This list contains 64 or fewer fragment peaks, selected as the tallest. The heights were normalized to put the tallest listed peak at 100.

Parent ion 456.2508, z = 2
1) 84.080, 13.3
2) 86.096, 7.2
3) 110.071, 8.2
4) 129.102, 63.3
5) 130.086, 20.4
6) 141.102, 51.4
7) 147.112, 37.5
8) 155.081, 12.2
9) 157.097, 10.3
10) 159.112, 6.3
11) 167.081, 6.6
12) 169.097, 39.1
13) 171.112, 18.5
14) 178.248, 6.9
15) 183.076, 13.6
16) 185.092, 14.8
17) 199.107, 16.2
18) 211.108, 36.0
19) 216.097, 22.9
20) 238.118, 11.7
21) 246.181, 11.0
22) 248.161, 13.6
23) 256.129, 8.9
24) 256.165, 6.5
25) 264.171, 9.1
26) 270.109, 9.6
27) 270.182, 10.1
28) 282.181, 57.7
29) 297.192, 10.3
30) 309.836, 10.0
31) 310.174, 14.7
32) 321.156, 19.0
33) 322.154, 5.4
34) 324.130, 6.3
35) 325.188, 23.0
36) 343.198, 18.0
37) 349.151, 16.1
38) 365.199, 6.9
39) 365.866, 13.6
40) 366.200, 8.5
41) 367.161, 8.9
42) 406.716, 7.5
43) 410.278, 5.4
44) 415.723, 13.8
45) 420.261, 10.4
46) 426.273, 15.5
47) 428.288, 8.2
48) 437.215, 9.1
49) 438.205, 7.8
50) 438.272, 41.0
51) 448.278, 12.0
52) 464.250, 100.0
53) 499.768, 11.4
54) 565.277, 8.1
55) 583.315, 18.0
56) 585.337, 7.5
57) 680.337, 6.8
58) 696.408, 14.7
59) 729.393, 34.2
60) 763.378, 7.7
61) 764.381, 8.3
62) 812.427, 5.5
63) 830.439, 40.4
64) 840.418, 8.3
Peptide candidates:
1. TNIGEHIK [90%]
Mass error: -0.2 ppm | Measured neutral mass: 910.487 Da | Residues the ladder does not order: T1-N2, G4-I7
Assigned peaks: 129.10 = y1-H2O; 147.11 = y1; 216.10 = b2; 130.09 = y1-NH3; 583.32 = y5; 696.41 = y6; 84.08 = immonium K-NH3; 110.07 = immonium H; 86.10 = immonium L/I

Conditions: Experimental condition: organism: Saccharomyces cerevisiae. Proteins were digested with trypsin. Fragmentation method: HCD.